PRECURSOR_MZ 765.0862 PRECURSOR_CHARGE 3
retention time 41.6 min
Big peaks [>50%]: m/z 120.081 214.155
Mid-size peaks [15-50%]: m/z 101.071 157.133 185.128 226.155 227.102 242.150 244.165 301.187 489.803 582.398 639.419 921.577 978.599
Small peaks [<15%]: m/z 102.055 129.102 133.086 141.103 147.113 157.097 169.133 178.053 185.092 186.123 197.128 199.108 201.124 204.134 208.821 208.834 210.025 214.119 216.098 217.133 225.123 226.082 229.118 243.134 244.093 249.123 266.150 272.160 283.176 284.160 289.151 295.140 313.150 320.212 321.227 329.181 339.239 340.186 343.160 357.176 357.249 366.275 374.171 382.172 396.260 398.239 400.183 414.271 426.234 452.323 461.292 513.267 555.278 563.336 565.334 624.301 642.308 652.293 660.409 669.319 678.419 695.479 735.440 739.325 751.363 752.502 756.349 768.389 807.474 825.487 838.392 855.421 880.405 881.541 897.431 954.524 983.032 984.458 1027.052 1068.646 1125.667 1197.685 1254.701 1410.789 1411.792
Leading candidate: [+57.0215]-ALSPSQLENVEFPELPKLPK
Confidence: moderate
Neutral mass: 2292.237 Da
Explained peaks: y1 (147.11); y2 (244.17); y3 (357.25); y5 (582.40); y6 (695.48); y8 (921.58); y8^2 (461.29); y9 (1068.65); y10 (1197.69); y12 (1410.79); y17^2 (983.03); b2 (242.15); b3 (329.18); b4 (426.23); b5 (513.27); y1-H2O (129.10); y2-H2O (226.16); y3-H2O (339.24); b6-NH3 (624.30); a1 (101.07); a2 (214.16); a3 (301.19); a4 (398.24); internal SP-CO (157.10); internal SP (185.09); internal NV-CO (186.12); internal PE-CO (199.11); internal LS (201.12); internal NV (214.12); internal SQ (216.10); internal LE-H2O (225.12); internal EN-H2O (226.08); internal PE (227.10); internal VE (229.12); internal LE (243.13); internal EN (244.09); internal PSQ-H2O (295.14); internal PSQ (313.15); internal PEL (340.19); internal ENV (343.16); internal LEN (357.18); internal EFP (374.17); internal SPSQ (400.18); internal LPKL (452.32); internal PSQLE (555.28); internal PELPK (565.33); internal PSQLEN (669.32); internal PELPKL (678.42); imm E (102.06); imm F (120.08); y12+i (1411.79)

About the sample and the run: The specimen is from Macrostomum lignano. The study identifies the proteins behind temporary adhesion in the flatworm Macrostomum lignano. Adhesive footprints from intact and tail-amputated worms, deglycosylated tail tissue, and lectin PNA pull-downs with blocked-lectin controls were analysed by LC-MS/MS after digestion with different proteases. Conditions of this sample: strain: DV1; material: adhesive footprints. The digesting enzyme was trypsin. Spectra from Q Exactive, fragmentation method HCD.